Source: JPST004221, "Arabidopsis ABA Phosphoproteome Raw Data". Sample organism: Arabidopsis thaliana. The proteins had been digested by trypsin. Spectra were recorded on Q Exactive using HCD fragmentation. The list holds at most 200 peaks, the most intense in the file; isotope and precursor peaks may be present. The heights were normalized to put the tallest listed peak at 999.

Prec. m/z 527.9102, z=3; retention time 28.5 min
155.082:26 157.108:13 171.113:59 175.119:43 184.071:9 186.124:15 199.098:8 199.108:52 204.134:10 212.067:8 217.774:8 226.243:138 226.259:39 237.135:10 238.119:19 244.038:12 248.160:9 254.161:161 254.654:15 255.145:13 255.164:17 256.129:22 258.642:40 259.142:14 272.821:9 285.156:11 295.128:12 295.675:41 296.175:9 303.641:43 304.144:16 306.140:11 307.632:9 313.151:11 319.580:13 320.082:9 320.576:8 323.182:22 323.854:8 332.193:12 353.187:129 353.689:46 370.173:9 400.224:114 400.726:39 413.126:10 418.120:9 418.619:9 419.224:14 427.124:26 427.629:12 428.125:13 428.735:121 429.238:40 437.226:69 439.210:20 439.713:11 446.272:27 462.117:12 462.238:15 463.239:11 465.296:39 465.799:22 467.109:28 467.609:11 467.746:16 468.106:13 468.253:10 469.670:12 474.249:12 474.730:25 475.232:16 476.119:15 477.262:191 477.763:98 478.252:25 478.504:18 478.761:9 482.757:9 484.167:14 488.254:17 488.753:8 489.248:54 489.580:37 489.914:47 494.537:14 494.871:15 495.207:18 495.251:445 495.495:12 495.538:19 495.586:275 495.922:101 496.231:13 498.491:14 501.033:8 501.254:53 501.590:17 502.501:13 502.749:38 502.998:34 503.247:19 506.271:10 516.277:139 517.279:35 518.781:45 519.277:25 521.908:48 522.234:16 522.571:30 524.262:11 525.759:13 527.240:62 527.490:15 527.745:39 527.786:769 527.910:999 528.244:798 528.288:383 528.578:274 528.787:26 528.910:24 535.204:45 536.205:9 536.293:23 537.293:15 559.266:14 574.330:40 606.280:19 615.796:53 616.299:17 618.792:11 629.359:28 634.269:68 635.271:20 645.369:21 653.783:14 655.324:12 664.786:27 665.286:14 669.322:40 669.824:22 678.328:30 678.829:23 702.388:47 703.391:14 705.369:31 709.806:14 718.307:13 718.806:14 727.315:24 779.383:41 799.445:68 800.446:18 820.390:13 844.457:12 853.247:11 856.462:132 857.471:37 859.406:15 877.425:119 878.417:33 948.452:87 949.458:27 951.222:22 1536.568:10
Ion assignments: y2 = 248.160; y4++ = 295.675; y5 = 705.369; y5++ = 353.187; y6 = 820.390; y7 = 877.425; y7++ = 439.210; y8 = 948.452; y8++ = 474.730; y9++ = 524.262; y11++ = 664.786; b2 = 254.161; b4 = 535.204; b5 = 634.269; b12++ = 718.307; y7-H2O = 859.406; y11-H3PO4++ = 615.796; b2-NH3 = 237.135; b3-H3PO4 = 323.182; b4-H3PO4 = 437.226; b5-H3PO4 = 536.293; b8-H3PO4 = 779.383; b10-H3PO4++ = 525.759; b11-H3PO4++ = 618.792; b12-H3PO4++ = 669.322; b12-NH3++ = 709.806; a5 = 606.280; parent-H3PO4+++ = 495.251; parent-H2O+++ = 521.908; parent-NH3+++ = 522.234; parent+++ = 527.910; NVA internal = 285.156; DRWT internal = 559.266; b2 iso1 = 255.164; y4++ iso1 = 296.175; y5++ iso1 = 353.689; y7++ iso1 = 439.713; y8++ iso1 = 475.232; parent-H3PO4+++ iso1 = 495.586; parent-H3PO4+++ iso2 = 495.922; parent-NH3+++ iso1 = 522.571; parent+++ iso1 = 528.244; parent+++ iso2 = 528.578; parent+++ iso3 = 528.910; b4 iso1 = 536.205; b5-H3PO4 iso1 = 537.293; y11-H3PO4++ iso1 = 616.299; b5 iso1 = 635.271; y11++ iso1 = 665.286; b12-H3PO4++ iso1 = 669.824; b12++ iso1 = 718.806; y8 iso1 = 949.458
First choice: RPS[Phospho]NVAGDDRWTK
Reliability: very strong
Chemical formula: C63H101N22O24P; Monoisotopic mass: 1580.7097 Da; Explained intensity: 50%; Backbone bonds with an ion: 9 of 12; Precursor neutral mass: 1580.709 Da
Looks chimeric with: TPGPGAQSALR (2+), giving y1 = 175.119; b2 = 199.108; b3 = 256.129; y4 = 446.272; y5 = 574.330; y6 = 645.369; y7 = 702.388; y8 = 799.445; y9 = 856.462